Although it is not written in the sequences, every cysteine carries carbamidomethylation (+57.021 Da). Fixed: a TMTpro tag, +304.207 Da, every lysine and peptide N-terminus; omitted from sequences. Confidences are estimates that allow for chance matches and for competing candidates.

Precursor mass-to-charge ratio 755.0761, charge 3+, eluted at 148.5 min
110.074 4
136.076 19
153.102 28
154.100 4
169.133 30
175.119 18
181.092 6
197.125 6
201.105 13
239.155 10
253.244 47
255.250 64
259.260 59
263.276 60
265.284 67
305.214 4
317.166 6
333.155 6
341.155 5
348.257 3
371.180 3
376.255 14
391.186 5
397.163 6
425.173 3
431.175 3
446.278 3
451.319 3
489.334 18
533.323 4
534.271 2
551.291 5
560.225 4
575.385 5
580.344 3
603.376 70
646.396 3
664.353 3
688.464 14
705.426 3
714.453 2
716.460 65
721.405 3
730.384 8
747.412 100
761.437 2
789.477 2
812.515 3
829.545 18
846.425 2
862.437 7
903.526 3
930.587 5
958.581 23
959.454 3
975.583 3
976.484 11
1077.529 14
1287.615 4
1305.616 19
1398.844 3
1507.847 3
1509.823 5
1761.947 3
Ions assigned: Imm-Y 136.076 | y1+ 175.119 | tag ion 305.214 | y5-NH3++ 317.166 | a1+ 348.257 | b1+ 376.255 | b2+ 489.334 | y4-NH3+ 534.271 | y4+ 551.291 | a3+ 575.385 | b3+ 603.376 | a4+ 688.464 | b4+ 716.460 | y6-NH3+ 730.384 | y6+ 747.412 | b5-NH3+ 812.515 | b5+ 829.545 | y7+ 862.437 | a6+ 930.587 | b6+ 958.581 | y8-NH3+ 959.454 | y8+ 976.484 | y9+ 1077.529 | y11-H2O+ 1287.615 | y11+ 1305.616
What it could be:
* AINLLEPMTNDPVNYVR - 99%
Mods: only the fixed ones
Formula: C94[13C]7H164N24[15N]2O30S
Precursor mass error: +2.7 ppm
Share of listed intensity explained: 48%
Backbone bonds with an ion: 12 of 16
Measured neutral mass: 2262.206 Da
Cleavage: one end was not made by the enzyme
Order not fixed by the main ion series: P7-M8, P12-V13, N14-V16

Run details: Sample: Cricetulus griseus. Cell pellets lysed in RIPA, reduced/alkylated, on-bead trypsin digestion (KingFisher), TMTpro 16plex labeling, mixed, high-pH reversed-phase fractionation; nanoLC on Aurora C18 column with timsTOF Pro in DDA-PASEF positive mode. The protease here was trypsin. Acquired on timsTOF Pro.